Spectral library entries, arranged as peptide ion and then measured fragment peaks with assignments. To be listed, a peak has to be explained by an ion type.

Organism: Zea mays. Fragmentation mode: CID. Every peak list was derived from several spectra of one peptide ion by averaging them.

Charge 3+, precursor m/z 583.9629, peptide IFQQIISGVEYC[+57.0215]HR
233.161/162 (a2)
370.203/160 (int(QQI))
404.185/214 (int(FQQ))
472.201/282 (y3)
504.214/326 (y8^2+)
517.269/375 (b4)
560.756/260 (y9^2+)
630.349/193 (b5)
635.264/608 (y4)
672.319/234 (y11-18^2+)
672.814/302 (y11-17^2+)
681.325/319 (y11^2+)
736.351/383 (y12-18^2+)
736.842/426 (y12-17^2+)
745.358/286 (y12^2+)
764.306/903 (y5)
818.887/218 (y13^2+)
863.370/186 (y6)
920.394/347 (y7)
1007.422/1000 (y8)
1120.505/400 (y9)
1233.595/160 (y10)
Chance of being right: 0.99

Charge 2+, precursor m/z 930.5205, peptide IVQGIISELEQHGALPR
272.169/652 (y2)
398.237/920 (b4)
483.321/688 (a5)
484.331/173 (a5 isotope)
494.289/183 (b5-17)
511.317/646 (b5)
513.305/722 (y5)
514.317/414 (y5 isotope)
624.397/666 (b6)
650.363/770 (y6)
760.410/221 (y14^2+)
778.418/426 (y7)
815.913/499 (y15-17^2+)
816.424/624 (y15-17^2+ isotope)
824.439/667 (y15^2+)
824.938/1000 (y15^2+ isotope)
907.460/465 (y8)
921.504/494 (parent-18^2+)
922.003/855 (parent-17^2+)
953.541/183 (b9)
1020.550/495 (y9)
1065.585/244 (b10-17)
1082.597/210 (b10)
1149.586/782 (y10)
1210.661/235 (b11)
Chance of being right: 0.99

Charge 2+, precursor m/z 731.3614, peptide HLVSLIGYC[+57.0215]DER
223.150/278 (a2)
251.144/505 (b2)
304.156/238 (y2)
350.211/540 (b3)
419.237/120 (b4-18)
437.242/237 (b4)
522.332/107 (a5)
532.314/294 (b5-18)
550.327/385 (b5)
579.213/91 (y4)
663.409/513 (b6)
722.343/313 (parent-18^2+)
742.275/108 (y5)
799.293/936 (y6)
883.491/153 (b8)
912.375/601 (y7)
1025.457/243 (y8)
1112.488/836 (y9)
1158.552/132 (b10)
1211.556/1000 (y10)
1324.635/201 (y11)
Chance of being right: 0.99

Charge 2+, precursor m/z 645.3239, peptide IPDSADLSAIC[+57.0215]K
307.137/99 (y2)
326.164/52 (b3)
486.176/139 (int(PDSAD))
491.256/61 (y4)
561.257/65 (y5-17)
578.289/69 (y5)
579.768/76 (y11-18^2+)
588.771/1000 (y11^2+)
599.256/94 (b6)
636.298/129 (parent-18^2+)
691.369/70 (y6)
806.397/162 (y7)
870.416/73 (b9)
877.427/85 (y8)
964.473/129 (y9)
965.461/84 (b10-18)
1079.488/225 (y10)
1176.542/57 (y11)
Chance of being right: 0.99